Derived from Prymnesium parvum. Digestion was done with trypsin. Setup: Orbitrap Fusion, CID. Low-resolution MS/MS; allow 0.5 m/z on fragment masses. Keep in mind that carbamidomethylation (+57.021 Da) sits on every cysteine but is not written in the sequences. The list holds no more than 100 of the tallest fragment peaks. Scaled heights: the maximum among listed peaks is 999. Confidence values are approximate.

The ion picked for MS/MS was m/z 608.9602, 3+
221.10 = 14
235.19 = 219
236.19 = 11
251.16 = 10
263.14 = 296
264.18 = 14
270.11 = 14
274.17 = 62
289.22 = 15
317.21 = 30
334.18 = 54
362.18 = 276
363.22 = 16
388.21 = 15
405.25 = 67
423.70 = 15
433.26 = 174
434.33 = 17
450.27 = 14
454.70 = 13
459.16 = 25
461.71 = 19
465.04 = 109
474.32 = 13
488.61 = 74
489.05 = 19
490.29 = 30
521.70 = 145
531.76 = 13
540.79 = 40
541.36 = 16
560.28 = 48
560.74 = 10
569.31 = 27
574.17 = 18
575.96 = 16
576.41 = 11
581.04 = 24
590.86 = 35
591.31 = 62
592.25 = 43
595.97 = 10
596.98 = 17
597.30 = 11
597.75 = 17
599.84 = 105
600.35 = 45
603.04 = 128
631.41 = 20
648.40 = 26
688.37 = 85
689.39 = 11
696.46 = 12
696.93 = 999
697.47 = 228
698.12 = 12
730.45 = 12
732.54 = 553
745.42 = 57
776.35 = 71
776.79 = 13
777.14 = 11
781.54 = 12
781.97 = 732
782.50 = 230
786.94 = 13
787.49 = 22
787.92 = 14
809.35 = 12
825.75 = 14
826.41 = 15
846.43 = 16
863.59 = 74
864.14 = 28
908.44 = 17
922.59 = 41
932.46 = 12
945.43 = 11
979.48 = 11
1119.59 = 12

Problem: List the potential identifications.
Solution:
* AGCAVHAAAVATGGGDNAVR	0.99

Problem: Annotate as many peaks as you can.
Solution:
  274.17 y2
  334.18 b7(2+)
  405.25 b9(2+)
  490.29 b11(2+)
  540.79 b12(2+)
  569.31 b13(2+)
  603.04 prec-H2O(3+)
  631.41 y6
  688.37 y7
  689.39 y7 13C
  745.42 y8
  776.35 b18(2+)

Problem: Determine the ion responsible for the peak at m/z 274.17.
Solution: The ion y2 accounts for m/z 274.17: the last 2 residues (VR), charge 1+.

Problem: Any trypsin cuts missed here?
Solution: No missed cleavages.

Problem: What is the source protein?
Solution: UBA domain-containing protein (AB1Y20_000112, A0AB34K7I9), residues 119 to 138.